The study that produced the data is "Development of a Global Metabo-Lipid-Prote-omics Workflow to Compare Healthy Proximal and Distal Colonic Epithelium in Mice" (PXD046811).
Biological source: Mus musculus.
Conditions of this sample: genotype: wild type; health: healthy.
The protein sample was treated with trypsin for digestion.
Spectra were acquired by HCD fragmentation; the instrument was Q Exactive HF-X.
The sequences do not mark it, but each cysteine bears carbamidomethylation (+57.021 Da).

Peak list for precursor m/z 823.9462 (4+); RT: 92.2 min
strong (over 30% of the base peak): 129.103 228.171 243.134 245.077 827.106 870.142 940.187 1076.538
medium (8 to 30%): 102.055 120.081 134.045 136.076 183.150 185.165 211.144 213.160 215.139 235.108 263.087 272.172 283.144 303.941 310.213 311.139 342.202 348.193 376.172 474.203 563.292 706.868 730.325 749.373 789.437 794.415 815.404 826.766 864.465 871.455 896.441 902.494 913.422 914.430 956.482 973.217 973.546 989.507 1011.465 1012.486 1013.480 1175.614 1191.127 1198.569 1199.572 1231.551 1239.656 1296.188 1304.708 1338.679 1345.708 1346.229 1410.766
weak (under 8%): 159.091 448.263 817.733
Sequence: VKPTLMTVRPPVPLPASSHPASTNEPIVLED (prob. 90%)
PTMs: none
Formula: C147H242N38O45S
Explained intensity: 37%
Cleavages seen: 7 of 30
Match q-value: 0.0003
From protein: Metastasis-associated protein MTA2 (Mta2, Q9R190)
Position in protein: 638-668
Species: Mus musculus
Observed mass: 3291.756 Da
Residues whose order the peaks leave open: V1-K2, P3-E25
Explained peaks: 134.05 is y1; 263.09 is y2; 376.17 is y3; 228.17 is b2; 1304.71 is b25^2; 870.14 is b25^3; 902.49 is b26^3; 940.19 is b27^3; 973.22 is b28^3; 245.08 is y2-H2O; 1012.49 is y9-NH3; 1076.54 is y21-H2O^2; 211.14 is b2-NH3; 1296.19 is b25-NH3^2; 310.21 is int(VPL); 342.20 is int(VLE); 102.06 is immonium E; 973.55 is b28^3 iso1
Apparently also in the isolation window: GTWEKPGDAAPMGYDFWYQPR (3+, m/z 824.71): 272.17 is y2; 474.20 is b4; 749.37 is y5; 896.44 is y6; 1013.48 is b10; 1231.55 is y9